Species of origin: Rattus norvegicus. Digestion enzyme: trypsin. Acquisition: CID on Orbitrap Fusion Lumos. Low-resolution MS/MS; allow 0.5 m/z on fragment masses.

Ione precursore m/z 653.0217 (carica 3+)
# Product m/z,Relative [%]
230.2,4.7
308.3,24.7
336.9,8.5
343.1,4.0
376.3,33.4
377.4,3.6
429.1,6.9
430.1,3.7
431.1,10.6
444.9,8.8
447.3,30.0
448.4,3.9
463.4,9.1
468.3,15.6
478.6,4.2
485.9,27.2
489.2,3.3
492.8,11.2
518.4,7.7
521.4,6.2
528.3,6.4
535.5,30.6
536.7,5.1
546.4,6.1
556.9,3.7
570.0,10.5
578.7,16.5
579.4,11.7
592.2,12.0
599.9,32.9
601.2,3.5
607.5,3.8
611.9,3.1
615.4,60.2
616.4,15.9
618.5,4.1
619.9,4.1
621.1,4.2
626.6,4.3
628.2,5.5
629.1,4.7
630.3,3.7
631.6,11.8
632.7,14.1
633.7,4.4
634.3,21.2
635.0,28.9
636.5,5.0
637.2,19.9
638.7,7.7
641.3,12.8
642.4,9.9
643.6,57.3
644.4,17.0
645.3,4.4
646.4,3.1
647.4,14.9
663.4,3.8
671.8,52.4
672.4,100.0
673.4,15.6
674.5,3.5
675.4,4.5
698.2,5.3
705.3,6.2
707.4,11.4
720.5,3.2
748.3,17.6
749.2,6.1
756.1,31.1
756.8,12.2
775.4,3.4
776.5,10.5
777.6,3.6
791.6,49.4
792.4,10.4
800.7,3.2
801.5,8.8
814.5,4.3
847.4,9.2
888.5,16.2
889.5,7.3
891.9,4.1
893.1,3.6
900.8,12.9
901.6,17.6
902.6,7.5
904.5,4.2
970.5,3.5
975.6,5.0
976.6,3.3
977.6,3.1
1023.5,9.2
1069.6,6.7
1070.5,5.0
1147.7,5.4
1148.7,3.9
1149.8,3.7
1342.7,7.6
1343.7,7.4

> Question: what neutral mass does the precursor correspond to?
1956.043 Da, calculated as (m/z − 1.00728) × 3.

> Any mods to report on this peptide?
Yes. To be listed: a TMT 6/10/11-plex tag on the N-terminus and a TMT 6/10/11-plex tag on K15.

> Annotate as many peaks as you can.
376.3 [y1 +K(tmt)], 447.3 [y2 +A], 518.4 [y3 +A], 615.4 [y4 +P], 308.3 [y4^2], 672.4 [y5 +G], 336.9 [y5^2], 801.5 [y6 +E], 888.5 [y7 +S], 444.9 [y7^2], 970.5 [b7], 485.9 [b7^2], 1069.6 [b8 +V], 535.5 [b8^2], 643.6 [b10^2 +SE], 1342.7 [b11 +G], 671.8 [b11^2], 720.5 [b12^2 +P], 756.1 [b13^2 +A], 791.6 [b14^2 +A], 570.0 [b9-H2O^2], 634.3 [b10-H2O^2], 647.4 [precursor-H2O^3], 377.4 [y1 M+1], 448.4 [y2 M+1], 616.4 [y4 M+1], 673.4 [y5 M+1], 889.5 [y7 M+1], 1070.5 [b8 M+1], 1343.7 [b11 M+1]

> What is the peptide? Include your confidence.
(tmt)-HAAFQADVSEGPAAK(tmt)
ID confidence: firm, 99%
Competing matches: -

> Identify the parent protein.
(3R)-3-hydroxyacyl-CoA dehydrogenase (Hsd17b8, Q6MGB5), residues 67 to 81.

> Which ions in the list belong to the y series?
y1, y2, y3, y4, y5, y6 and y7.

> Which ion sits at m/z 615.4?
What appears at m/z 615.4 is y4, namely the last 4 residues (PAAK), charge 1+.